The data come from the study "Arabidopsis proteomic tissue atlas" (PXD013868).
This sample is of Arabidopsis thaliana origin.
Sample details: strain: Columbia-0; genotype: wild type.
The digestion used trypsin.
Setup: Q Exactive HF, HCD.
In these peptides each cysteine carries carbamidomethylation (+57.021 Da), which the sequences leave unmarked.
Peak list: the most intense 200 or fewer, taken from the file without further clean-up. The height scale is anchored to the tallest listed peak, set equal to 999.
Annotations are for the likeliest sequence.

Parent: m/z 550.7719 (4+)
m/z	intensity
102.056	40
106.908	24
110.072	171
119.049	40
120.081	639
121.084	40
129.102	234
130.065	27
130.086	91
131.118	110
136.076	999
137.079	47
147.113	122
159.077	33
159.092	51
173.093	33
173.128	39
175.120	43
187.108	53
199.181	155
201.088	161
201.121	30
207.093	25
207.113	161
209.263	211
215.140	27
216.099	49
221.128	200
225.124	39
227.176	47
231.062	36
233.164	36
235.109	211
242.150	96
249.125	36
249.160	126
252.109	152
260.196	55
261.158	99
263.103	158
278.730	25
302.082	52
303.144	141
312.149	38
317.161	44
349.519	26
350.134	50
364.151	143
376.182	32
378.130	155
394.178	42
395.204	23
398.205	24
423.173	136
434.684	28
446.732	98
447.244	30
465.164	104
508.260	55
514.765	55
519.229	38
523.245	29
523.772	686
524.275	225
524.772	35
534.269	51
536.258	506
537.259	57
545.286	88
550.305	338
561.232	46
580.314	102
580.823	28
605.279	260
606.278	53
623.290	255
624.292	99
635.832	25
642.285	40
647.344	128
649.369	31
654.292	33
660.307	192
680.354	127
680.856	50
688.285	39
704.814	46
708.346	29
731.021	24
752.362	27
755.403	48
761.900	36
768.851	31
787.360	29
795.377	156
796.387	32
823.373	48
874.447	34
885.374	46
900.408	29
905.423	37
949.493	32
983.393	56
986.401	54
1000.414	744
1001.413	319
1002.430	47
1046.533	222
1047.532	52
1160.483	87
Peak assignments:
136.076  immonium Y
523.772  y10^2+
120.081  immonium F
129.102  y1-H2O
524.275  y10^2+ isotope
1046.533  y10
660.307  b7-H2O
110.072  immonium H
364.151  internal FTD
680.354  y13^2+
147.113  y1
580.314  y11^2+
446.732  y8^2+
130.086  y1-NH3
514.765  y10-H2O^2+
260.196  y2
508.260  y14^3+
1047.532  y10 isotope
680.856  y13^2+ isotope
216.099  b3
823.373  b8-H2O
755.403  y7
137.079  immonium Y isotope
561.232  b6-H2O
317.161  y9^3+
121.084  immonium F isotope
102.056  immonium E
761.900  y14^2+
524.772  y10^2+ 2nd isotope
874.447  y8-H2O
949.493  y9
349.519  y10^3+
635.832  y12-H2O^2+
Best hit: GGTFTDVYAEIPGHSDGHVLK
Posterior probability: 0.99
Molecular formula: C98H146N26O32
Calculated mass: 2199.0596 Da
Error: -0.5 ppm
Bond coverage: 10 of 20
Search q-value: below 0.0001
Stretches of unproven order: G1-T3, F4-V7, A9-E10, S15-V19